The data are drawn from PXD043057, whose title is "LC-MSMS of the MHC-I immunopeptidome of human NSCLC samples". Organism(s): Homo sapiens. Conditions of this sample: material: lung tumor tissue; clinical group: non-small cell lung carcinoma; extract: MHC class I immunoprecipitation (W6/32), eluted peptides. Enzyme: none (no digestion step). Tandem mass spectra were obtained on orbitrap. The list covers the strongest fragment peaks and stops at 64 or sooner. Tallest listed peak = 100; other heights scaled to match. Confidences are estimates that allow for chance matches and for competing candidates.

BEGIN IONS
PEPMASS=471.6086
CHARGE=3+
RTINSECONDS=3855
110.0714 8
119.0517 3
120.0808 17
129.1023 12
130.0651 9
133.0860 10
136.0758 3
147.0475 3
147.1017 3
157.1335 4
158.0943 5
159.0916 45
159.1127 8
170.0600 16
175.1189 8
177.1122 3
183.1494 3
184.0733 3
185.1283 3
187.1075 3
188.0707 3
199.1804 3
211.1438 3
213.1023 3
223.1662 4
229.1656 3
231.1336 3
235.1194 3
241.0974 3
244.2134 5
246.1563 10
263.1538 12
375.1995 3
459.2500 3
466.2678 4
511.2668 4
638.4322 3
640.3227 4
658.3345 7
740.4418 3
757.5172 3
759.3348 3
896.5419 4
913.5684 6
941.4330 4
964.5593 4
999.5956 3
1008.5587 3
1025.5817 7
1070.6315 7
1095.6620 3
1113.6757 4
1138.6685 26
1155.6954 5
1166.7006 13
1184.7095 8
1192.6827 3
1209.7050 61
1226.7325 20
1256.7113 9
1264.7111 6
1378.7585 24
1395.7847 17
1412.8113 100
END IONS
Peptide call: WALERLLREAR (prob. 99%)
Theoretical neutral mass: 1411.8048 Da
Precursor error: -0.6 ppm
Bond coverage: 6 of 10
From protein: Rho family-interacting cell polarization regulator 1 (RIPOR1, Q6ZS17)
Location: 929-939
Taxon: Homo sapiens
Order taken from the database: L3-E4, R5-R8
Peak identities:
y1-NH3+: 158.0943
Imm-W: 159.0916
y1+: 175.1189
y2+: 246.1563
y3+: 375.1995
y6-NH3+: 740.4418
y7-NH3+: 896.5419
y7+: 913.5684
y8-NH3+: 1025.5817
y9-NH3+: 1138.6685
y9+: 1155.6954
y10-NH3+: 1209.7050
y10+: 1226.7325
parent+: 1412.8113